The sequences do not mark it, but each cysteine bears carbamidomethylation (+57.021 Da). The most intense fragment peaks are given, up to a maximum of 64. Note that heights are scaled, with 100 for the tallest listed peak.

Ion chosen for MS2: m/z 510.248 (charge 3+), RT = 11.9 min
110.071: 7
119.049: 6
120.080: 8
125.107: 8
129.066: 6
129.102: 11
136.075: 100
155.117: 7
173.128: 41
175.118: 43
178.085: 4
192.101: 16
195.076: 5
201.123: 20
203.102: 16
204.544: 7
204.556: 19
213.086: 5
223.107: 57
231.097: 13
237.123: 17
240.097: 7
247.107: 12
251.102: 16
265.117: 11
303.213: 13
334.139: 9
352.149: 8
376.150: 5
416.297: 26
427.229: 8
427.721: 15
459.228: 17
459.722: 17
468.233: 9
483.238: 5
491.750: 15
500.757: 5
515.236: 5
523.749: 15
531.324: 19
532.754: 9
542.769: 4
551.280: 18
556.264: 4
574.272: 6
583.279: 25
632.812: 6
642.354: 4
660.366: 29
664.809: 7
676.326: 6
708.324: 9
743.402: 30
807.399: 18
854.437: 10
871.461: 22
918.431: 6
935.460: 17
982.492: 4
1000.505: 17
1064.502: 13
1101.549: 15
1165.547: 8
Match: LSYTQ[+0.9840]QM[+15.9949]EDLKR [high, 99%]
Molecular formula: C64H105N17O24S | Monoisotopic mass: 1527.7239 Da | Explained intensity: 80% | Bond coverage: 11 of 11 | Organism: Mus musculus | Observed mass: 1527.722 Da | Order not shown by the fragments: none
Interpreted peaks: imm Y (136.075); a2 (173.128); y1 (175.118); b2 (201.123); int TQ[+0.9840]-CO (203.102); int TQ[+0.9840]-H2O (213.086); int SY-CO (223.107); int TQ[+0.9840] (231.097); int YT-CO (237.123); int YT-H2O (247.107); int SY (251.102); int YT (265.117); y2 (303.213); int SYT-H2O (334.139); int SYT (352.149); y3 (416.297); y7-H2O 2+ (459.228); y7-NH3 2+ (459.722); y7 2+ (468.233); y8-CH4SO 2+ (500.757); y8-H2O 2+ (523.749); y4 (531.324); y8 2+ (532.754); y9-CH4SO 2+ (551.280); y9-H2O 2+ (574.272); y9 2+ (583.279); y10-CH4SO 2+ (632.812); y5-H2O (642.354); y5 (660.366); y10 2+ (664.809); y11-CH4SO 2+ (676.326); y11 2+ (708.324); y6-CH4SO (743.402); y6 (807.399); y7-CH4SO (871.461); y7-NH3 (918.431); y7 (935.460); y8-CH4SO (1000.505); y8 (1064.502); y9-CH4SO (1101.549); y9 (1165.547)

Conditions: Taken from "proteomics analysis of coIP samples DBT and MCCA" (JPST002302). Material from Mus musculus was analysed. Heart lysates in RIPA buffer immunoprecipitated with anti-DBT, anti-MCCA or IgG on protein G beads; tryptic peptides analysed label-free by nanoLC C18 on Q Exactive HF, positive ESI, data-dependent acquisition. Sample conditions: treatment: anti-MCCA antibody pull-down. Proteins were proteolysed with trypsin. The experiment used HCD for fragmentation.